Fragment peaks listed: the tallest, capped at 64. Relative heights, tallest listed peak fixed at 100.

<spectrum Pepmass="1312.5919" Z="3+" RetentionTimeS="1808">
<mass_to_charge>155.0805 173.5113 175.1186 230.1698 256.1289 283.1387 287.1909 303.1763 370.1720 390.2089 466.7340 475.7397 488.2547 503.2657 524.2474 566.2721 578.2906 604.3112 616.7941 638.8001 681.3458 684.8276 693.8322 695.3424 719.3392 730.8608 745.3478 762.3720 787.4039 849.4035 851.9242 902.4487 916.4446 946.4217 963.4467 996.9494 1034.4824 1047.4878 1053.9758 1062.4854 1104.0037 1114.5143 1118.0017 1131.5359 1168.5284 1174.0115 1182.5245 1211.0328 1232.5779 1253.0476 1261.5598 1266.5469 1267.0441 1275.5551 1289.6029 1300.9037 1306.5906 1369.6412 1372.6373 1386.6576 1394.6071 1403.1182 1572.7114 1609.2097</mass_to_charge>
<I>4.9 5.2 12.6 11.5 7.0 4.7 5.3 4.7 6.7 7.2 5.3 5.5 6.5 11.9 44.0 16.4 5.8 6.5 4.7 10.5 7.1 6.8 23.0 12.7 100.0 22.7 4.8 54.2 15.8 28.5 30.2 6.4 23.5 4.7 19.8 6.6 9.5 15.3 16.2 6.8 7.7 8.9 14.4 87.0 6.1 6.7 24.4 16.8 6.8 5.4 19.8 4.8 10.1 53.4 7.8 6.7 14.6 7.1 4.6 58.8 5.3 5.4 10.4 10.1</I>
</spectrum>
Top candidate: [TMT6plex]-GSETDGRDQTIALEEC[Carbamidomethyl]N[Deamidated]QEGEPGTPANSPSSTSQR
Confidence in the match: probable
Mods: a TMT 6/10/11-plex tag on the N-terminus, carbamidomethylation on C16 and deamidation on N17
Theoretical neutral mass: 3934.7562 Da
Share of listed intensity explained: 91%
Bonds covered: 28 of 34
Organism: Homo sapiens
Precursor neutral mass: 3934.754 Da
Fragment assignments: [(175.1186, "y1"), (303.1763, "y2"), (390.2089, "y3"), (578.2906, "y5"), (762.3720, "y7"), (849.4035, "y8"), (963.4467, "y9"), (1034.4824, "y10"), (1131.5359, "y11"), (566.2721, "y11(2+)"), (1232.5779, "y12"), (616.7941, "y12(2+)"), (1289.6029, "y13"), (1386.6576, "y14"), (693.8322, "y14(2+)"), (1572.7114, "y16"), (1609.2097, "y30(2+)"), (287.1909, "b1"), (503.2657, "b3"), (604.3112, "b4"), (719.3392, "b5"), (466.7340, "b7(2+)"), (1047.4878, "b8"), (524.2474, "b8(2+)"), (638.8001, "b10(2+)"), (695.3424, "b11(2+)"), (730.8608, "b12(2+)"), (787.4039, "b13(2+)"), (851.9242, "b14(2+)"), (916.4446, "b15(2+)"), (1053.9758, "b17(2+)"), (1118.0017, "b18(2+)"), (1182.5245, "b19(2+)"), (1211.0328, "b20(2+)"), (1275.5551, "b21(2+)"), (1403.1182, "b24(2+)"), (745.3478, "y7-NH3"), (946.4217, "y9-NH3"), (1114.5143, "y11-NH3"), (1369.6412, "y14-NH3"), (684.8276, "y14-H2O(2+)"), (1174.0115, "b19-NH3(2+)"), (1266.5469, "b21-H2O(2+)"), (1267.0441, "b21-NH3(2+)"), (1394.6071, "b24-NH3(2+)"), (1306.5906, "precursor-H2O(3+)"), (155.0805, "internal-PG"), (256.1289, "internal-PGT"), (283.1387, "internal-PAN"), (370.1720, "internal-PANS"), (230.1698, "cleaved tag")]

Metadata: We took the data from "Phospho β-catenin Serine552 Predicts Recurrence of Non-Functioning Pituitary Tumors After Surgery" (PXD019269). The sample under study is from Homo sapiens. Sample conditions: material: pituitary tumour tissue; clinical group: non-functioning pituitary tumour; extract: TiO2 phosphopeptide enrichment; tmt channels: non-invasive/non-recurrent (126), invasive (127, 129), recurrent (130); fraction: bRPLC fraction 10. The proteins underwent trypsin digestion. The measurements used LTQ Orbitrap as the mass spectrometer and HCD for fragmentation.